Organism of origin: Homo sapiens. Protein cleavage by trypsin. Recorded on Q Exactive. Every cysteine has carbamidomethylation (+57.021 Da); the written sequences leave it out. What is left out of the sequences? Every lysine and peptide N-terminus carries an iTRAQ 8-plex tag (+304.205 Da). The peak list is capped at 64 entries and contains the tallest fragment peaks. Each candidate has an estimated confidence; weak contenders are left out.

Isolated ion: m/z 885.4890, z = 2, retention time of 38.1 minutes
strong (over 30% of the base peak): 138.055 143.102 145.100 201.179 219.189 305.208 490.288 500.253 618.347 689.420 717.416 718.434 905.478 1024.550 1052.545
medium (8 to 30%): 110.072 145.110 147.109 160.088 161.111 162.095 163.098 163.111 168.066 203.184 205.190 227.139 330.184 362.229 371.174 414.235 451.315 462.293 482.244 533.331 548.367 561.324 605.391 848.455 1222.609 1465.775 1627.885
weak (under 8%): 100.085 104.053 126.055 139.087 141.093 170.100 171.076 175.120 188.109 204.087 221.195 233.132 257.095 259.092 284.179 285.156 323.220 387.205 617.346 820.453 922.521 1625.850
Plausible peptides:
1. GQAGVMGFP(+15.99)GPK | 0.99
Modified residues: oxidation on P9; Share of listed intensity explained: 47%; Backbone bonds with an ion: 11 of 11; Organism: Homo sapiens
Assignments:
451.315  y1
548.367  y2
605.391  y3
718.434  y4
922.521  y6
362.229  b1
490.288  b2
561.324  b3
618.347  b4
717.416  b5
848.455  b6
905.478  b7
1052.545  b8
1222.609  b10
462.293  a2
533.331  a3
689.420  a5
820.453  a6
1024.550  a8
104.053  M immonium
305.208  tag ion